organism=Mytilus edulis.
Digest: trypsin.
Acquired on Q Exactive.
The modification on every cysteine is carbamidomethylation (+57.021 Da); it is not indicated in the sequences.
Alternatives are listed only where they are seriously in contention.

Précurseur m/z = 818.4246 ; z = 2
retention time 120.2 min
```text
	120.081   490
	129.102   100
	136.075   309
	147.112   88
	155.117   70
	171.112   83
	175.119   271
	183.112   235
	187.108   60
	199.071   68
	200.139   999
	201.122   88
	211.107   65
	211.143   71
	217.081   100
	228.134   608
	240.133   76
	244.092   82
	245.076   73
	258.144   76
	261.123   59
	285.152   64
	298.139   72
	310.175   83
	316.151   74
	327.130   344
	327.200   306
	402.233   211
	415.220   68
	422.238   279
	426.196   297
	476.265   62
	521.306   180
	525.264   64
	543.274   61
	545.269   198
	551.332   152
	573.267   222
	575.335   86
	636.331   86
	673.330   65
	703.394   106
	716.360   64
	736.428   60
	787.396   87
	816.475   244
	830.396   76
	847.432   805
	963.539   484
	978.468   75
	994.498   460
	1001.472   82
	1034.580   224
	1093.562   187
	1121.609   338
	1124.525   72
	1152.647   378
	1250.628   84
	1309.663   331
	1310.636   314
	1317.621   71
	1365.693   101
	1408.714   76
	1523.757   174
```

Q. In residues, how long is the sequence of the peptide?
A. Residues: 14.

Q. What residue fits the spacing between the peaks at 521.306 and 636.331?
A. Taking the difference yields 115.025, in agreement with aspartate (D), residue mass 115.027.

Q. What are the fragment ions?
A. 120.081 is imm(F) | 129.102 is y1-H2O | 147.112 is y1 | 187.108 is int. VS | 199.071 is int. SE-H2O | 200.139 is a2 | 211.107 is b2-NH3 | 217.081 is int. SE | 228.134 is b2 | 258.144 is y2-NH3 | 298.139 is int. VSE-H2O | 310.175 is b3-NH3 | 316.151 is int. VSE | 327.130 is int. PND | 327.200 is b3 | 415.220 is int. VSEV | 422.238 is y3 | 426.196 is int. PNDV | 521.306 is y4 | 525.264 is b5-H2O | 543.274 is b5 | 573.267 is int. PNDVF | 636.331 is y5 | 830.396 is y7-NH3 | 847.432 is y7 | 994.498 is y8 | 1093.562 is y9 | 1408.714 is y12

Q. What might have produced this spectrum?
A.
* NLVSEVFPNDVFQK: 0.99

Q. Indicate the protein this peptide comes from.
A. ECI2 (MEDL_45524, A0A8S3TGI2), residues 313 to 326; number of other genes with the same peptide: 1.

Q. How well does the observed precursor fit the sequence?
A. A theoretical m/z of 818.4225 puts the error at +2.6 ppm.

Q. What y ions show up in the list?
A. y1, y3, y4, y5, y7, y8, y9 and y12.

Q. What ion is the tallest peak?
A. You are looking at a2 at m/z 200.139, which corresponds to the first 2 residues (NL), charge 1+, minus CO.